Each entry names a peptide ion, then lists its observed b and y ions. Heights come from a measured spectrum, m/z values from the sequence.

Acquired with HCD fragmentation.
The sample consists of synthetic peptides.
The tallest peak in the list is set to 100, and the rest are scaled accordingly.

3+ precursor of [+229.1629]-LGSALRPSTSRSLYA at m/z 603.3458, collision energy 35
253.118 41 y2
343.254 18 b1
400.276 29 b2
414.269 100 b6^2
487.308 22 b3
491.254 13 y9^2
556.835 13 b9^2
558.345 85 b4
600.351 18 b10^2
625.846 5 y11^2
671.429 26 b5
696.367 10 y6
704.881 18 y13^2
733.392 33 y14^2
797.415 11 y7
884.447 13 y8
981.500 100 y9

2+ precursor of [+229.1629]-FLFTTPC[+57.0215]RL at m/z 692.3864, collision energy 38
288.203 8 y2
377.239 100 b1
448.234 3 y3
490.323 69 b2
545.286 24 y4
626.839 26 b8^2
637.391 42 b3
646.334 15 y5
738.439 41 b4
747.382 27 y6
839.486 56 b5
894.450 57 y7
1007.534 44 y8
1096.570 7 b7

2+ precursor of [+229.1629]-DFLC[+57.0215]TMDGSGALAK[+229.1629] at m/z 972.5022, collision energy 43
345.197 100 b1
376.276 35 y1
447.313 22 y2
492.266 51 b2
560.397 9 y3
605.350 23 b3
631.434 3 y4
688.456 4 y5
765.380 11 b4
775.488 1 y6
832.509 7 y7
866.428 6 b5
947.536 2 y8
997.468 1 b6
1112.495 5 b7
1313.570 2 b10

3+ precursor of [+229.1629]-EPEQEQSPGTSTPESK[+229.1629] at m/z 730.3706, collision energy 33
345.205 35 y4^2
359.213 14 b1
376.276 7 y1
395.729 3 y5^2
456.266 2 b2
463.308 18 y2
566.806 22 y9^2
585.308 15 b3
592.350 8 y3
610.322 4 y10^2
689.403 100 y4
713.367 20 b4
790.451 13 y5
842.409 21 b5
877.483 10 y6
970.468 23 b6
978.531 3 y7
1035.552 4 y8
1057.500 42 b7
1132.605 12 y9
1219.637 2 y10
1312.622 2 b10
1500.702 2 b12

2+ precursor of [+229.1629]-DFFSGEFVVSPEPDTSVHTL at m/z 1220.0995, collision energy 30
345.197 36 b1
370.208 94 y3
492.266 14 b2
556.309 14 y5
639.334 34 b3
657.357 35 y6
726.366 21 b4
869.436 55 y8
912.430 37 b6
1059.499 39 b7
1095.532 42 y10
1104.028 44 b18^2
1158.567 63 b8
1182.564 46 y11
1257.635 100 b9
1281.632 18 y12
1344.667 55 b10
1570.763 34 b12

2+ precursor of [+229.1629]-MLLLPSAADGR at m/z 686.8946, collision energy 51
175.119 23 y1
232.140 94 y2
347.167 2 y3
361.211 100 b1
418.204 2 y4
474.295 72 b2
489.242 2 y5
576.274 2 y6
587.379 36 b3
673.326 5 y7
700.463 8 b4

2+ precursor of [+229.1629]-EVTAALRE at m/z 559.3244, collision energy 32
148.060 1 y1
304.162 1 y2
359.213 1 b1
417.246 1 y3
458.281 1 b2
485.798 2 b7^2
488.283 1 y4
559.320 100 y5
630.366 2 b4
660.367 1 y6
701.403 4 b5
759.436 2 y7
814.487 1 b6

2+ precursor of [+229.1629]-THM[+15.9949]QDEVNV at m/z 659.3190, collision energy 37
118.086 2 y1
232.129 14 y2
331.218 6 b1
372.189 21 b4^2
429.702 100 b5^2
468.277 35 b2
494.214 95 y8^2
543.758 9 b7^2
600.779 5 b8^2
615.312 15 b3
743.371 3 b4
858.398 7 b5
987.440 13 b6
1086.509 2 b7

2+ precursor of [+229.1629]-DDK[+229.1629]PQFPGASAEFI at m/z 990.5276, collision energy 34
132.102 9 y1
279.170 29 y2
345.197 30 b1
408.213 1 y3
460.224 84 b2
643.861 14 b7^2
672.372 53 b8^2
707.890 64 b9^2
751.406 82 b10^2
786.925 53 b11^2
791.393 24 y8
817.482 37 b3
851.446 100 b12^2
914.535 3 b4
924.980 17 b13^2
938.462 3 y9
1042.593 25 b5
1163.573 2 y11
1189.662 29 b6
1343.736 3 b8
1414.773 5 b9
1501.805 2 b10
1520.831 3 y12
1572.842 2 b11
1701.885 2 b12

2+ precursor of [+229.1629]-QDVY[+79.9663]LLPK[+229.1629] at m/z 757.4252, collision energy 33
358.229 23 b1
376.276 7 y1
473.256 46 b2
473.328 100 y2
572.324 15 b3
586.413 15 y3
699.497 6 y4
815.354 13 b4
928.438 19 b5
942.526 7 y5
1041.522 34 b6
1138.575 1 b7
1156.622 7 y7